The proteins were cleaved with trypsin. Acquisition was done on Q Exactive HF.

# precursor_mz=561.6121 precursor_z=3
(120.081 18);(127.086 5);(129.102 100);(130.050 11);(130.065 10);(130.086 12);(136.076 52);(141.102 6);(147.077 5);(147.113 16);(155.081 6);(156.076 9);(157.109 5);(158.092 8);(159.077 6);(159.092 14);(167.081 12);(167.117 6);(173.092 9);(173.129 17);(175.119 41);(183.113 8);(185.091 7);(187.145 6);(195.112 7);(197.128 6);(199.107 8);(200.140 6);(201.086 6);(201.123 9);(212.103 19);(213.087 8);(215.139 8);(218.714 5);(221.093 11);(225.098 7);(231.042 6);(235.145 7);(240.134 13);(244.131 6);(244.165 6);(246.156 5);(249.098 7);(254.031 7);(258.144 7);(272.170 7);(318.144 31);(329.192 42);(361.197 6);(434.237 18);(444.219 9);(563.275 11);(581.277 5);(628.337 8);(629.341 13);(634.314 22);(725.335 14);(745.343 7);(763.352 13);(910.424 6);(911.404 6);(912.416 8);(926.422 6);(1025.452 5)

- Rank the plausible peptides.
  EKKEELYEAESTAR
Confidence: very high, 99%
Could also be: -

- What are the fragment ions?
  175.119 -> y1+, 246.156 -> y2+, 434.237 -> y4+, 563.275 -> y5+, 634.314 -> y6+, 763.352 -> y7+, 926.422 -> y8+, 258.144 -> b2+, 157.109 -> y1-H2O+, 158.092 -> y1-NH3+, 329.192 -> y3-H2O+, 745.343 -> y7-H2O+, 240.134 -> b2-H2O+, 136.076 -> Imm-Y

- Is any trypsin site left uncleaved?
  No cut occurred after K2 and K3, so the count is 2.

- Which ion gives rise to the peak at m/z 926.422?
  m/z 926.422 is due to y8+, that is, the last 8 residues (YEAESTAR), charge 1+.